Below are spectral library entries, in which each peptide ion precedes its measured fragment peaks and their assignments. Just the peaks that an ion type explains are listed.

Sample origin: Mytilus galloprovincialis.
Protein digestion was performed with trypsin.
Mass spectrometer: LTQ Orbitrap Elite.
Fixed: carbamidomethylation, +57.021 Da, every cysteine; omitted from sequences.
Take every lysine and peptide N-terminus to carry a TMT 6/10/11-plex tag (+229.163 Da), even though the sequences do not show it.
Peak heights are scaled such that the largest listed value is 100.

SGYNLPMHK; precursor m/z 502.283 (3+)
  104.053		2 = M immonium
  110.071		37 = H immonium
  136.075		11 = Y immonium
  230.170		34 = tag ion
  317.203		4 = b1
  374.223		19 = b2
  376.275		42 = y1
  495.325		2 = y2-H2O
  509.292		18 = a3
  513.334		41 = y2
  537.287		51 = b3
  623.335		27 = a4
  644.374		25 = y3
  651.330		100 = b4
  736.420		21 = a5
  741.427		33 = y4
  764.414		24 = b5
How sure: near certain, 99%

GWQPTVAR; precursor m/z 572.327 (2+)
  101.071		6 = Q immonium
  112.087		7 = R-NH3 immonium
  158.092		9 = y1-NH3
  175.118		43 = y1
  229.129		9 = y2-NH3
  230.170		56 = tag ion
  246.156		8 = y2
  259.197		4 = a1
  287.191		23 = b1
  328.198		4 = y3-NH3
  345.224		7 = y3
  473.268		26 = b2
  526.297		15 = y5-NH3
  543.324		31 = y5
  601.328		100 = b3
  771.433		5 = a5
  781.415		5 = b5-H2O
  799.427		31 = b5
  857.462		11 = y7
  870.502		6 = a6
  898.492		16 = b6
How sure: near certain, 99%

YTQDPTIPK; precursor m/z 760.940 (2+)
  199.108		3 = PT internal
  230.170		56 = tag ion
  314.135		3 = DPT internal
  345.140		4 = TQD internal
  365.239		11 = a1
  376.276		9 = y1
  393.234		14 = b1
  466.285		4 = a2
  473.328		100 = y2
  494.281		10 = b2
  586.412		7 = y3
  594.345		6 = a3
  622.340		9 = b3
  737.367		76 = b4
  784.513		37 = y5
  834.421		4 = b5
  907.472		8 = a6
  917.457		5 = b6-H2O
  935.466		26 = b6
  1020.554		15 = a7
  1048.552		16 = b7
How sure: near certain, 99%